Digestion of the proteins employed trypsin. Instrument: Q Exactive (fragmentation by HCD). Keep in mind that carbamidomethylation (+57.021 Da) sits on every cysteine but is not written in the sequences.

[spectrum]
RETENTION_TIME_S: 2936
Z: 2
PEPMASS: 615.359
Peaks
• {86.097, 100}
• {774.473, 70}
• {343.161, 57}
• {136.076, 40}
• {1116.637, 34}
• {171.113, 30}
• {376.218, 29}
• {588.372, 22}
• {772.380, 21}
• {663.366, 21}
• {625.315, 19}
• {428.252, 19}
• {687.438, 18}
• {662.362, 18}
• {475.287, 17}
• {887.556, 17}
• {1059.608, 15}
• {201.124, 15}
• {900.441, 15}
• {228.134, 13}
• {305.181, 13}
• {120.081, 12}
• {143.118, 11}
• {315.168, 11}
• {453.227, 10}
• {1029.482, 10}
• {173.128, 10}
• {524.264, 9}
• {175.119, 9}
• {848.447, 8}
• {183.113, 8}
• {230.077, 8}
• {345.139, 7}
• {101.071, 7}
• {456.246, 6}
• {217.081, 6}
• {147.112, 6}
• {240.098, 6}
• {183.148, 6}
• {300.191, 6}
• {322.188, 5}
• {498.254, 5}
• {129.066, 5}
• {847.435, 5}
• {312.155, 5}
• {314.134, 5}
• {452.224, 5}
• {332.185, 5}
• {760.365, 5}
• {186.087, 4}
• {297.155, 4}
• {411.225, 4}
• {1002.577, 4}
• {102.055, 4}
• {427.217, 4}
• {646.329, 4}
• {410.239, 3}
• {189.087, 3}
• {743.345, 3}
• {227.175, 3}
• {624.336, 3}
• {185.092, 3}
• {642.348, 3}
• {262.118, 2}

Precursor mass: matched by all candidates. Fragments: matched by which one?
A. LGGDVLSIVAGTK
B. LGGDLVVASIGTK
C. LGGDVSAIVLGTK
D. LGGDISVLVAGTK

Selected: D, LGGDISVLVAGTK. Count the b and y ions that match: 13 for A, 11 for B, 9 for C and 16 for D.

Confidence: 0.99
Matched peaks: {"y1": 147.112, "y3": 305.181, "y4": 376.218, "y5": 475.287, "y6": 588.372, "y7": 687.438, "y8": 774.473, "y9": 887.556, "y10": 1002.577, "y11": 1059.608, "y12": 1116.637, "b2": 171.113, "b3": 228.134, "b4": 343.161, "b5": 456.246, "b7": 642.348, "b7-H2O": 624.336, "a2": 143.118, "a4": 315.168, "a5": 428.252, "AG-CO internal": 101.071, "AG internal": 129.066, "IS-CO internal": 173.128, "IS-H2O internal": 183.113, "IS internal": 201.124, "GGD internal": 230.077, "ISV internal": 300.191, "imm(L/I)": 86.097}